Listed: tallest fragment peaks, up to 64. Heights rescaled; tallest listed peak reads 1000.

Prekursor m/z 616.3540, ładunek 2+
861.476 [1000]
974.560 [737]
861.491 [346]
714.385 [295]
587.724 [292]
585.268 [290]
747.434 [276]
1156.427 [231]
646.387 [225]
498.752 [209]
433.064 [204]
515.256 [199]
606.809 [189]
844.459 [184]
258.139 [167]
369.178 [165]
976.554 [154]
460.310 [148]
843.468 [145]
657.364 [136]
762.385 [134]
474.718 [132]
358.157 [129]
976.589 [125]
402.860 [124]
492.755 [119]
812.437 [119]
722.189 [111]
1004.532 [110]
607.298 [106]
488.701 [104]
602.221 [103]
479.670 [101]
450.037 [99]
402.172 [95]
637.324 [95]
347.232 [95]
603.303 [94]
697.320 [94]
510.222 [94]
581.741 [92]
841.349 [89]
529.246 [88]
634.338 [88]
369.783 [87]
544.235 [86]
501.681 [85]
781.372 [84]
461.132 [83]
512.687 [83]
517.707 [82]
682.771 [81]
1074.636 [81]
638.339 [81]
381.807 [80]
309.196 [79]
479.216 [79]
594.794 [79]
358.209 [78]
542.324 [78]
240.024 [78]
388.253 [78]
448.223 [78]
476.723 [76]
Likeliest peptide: ASVLNTWISLK - confident, 99%
PTMs: none
Precursor error: -3.1 ppm
Intensity explained: 29%
Backbone bonds with an ion: 5 of 10
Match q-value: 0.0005
Neutral mass: 1230.693 Da
Stretches of unproven order: A1-V3, I8-K11
Annotated peaks: int(NTW) = 402.17, y4 = 460.31, int(LNTW) = 515.26, y5 = 646.39, y6 = 747.43, y7-H2O = 843.47, y7 = 861.48, y8 = 974.56

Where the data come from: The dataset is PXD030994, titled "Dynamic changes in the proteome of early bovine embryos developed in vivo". The sample was prepared from Bos taurus. Cleaved with trypsin. Measurements were performed with timsTOF Pro as the instrument.